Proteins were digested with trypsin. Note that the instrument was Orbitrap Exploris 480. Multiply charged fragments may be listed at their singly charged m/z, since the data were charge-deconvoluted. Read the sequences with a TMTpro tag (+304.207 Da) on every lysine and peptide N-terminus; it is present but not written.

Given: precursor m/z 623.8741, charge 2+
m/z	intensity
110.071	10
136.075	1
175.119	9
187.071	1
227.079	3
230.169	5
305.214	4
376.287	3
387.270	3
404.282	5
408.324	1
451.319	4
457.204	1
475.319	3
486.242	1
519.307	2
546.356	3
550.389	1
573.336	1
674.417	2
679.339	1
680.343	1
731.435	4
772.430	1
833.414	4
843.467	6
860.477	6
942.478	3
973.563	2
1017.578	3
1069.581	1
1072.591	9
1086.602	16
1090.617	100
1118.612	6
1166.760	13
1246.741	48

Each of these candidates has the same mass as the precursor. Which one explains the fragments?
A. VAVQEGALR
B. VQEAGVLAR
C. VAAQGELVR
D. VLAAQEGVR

The answer is C, VAAQGELVR.

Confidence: almost certain
What each peak is:
y1	175.119
y3	387.270
y5	573.336
y7	772.430
y8	843.467
b1	404.282
b2	475.319
b3	546.356
b4	674.417
b5	731.435
b6	860.477
b7	973.563
a1	376.287
parent	1246.741
whole tag	305.214